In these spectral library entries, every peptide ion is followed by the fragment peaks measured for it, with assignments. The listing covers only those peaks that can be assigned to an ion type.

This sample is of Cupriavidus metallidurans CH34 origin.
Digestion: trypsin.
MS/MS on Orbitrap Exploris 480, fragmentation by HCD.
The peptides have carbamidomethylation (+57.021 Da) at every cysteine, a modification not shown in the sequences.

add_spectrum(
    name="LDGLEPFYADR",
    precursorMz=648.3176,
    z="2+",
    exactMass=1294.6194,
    mz=[136.08,143.12,158.09,171.11,173.05,175.12,201.12,217.13,229.12,243.13,245.13,258.14,268.13,273.12,286.14,344.16,361.19,384.68,524.25,671.32,768.37,879.40,897.41,1067.51,1182.55],
    i=[793,3346,611,1869,388,3849,1312,554,2093,397,765,576,635,389,5114,741,837,337,1077,700,10000,977,2584,1561,1349],
    assignment=["immonium Y","internal GL-CO","y1-NH3+","internal GL","internal DG","y1+","a2+","internal PF-CO","b2+","internal LE","internal PF","a3+","b3-H2O+","y2-NH3+","b3+","y3-NH3+","y3+","y6++","y4+","y5+","y6+","y7-H2O+","y7+","y9+","y10+"]
)
Confidence: confident, 99%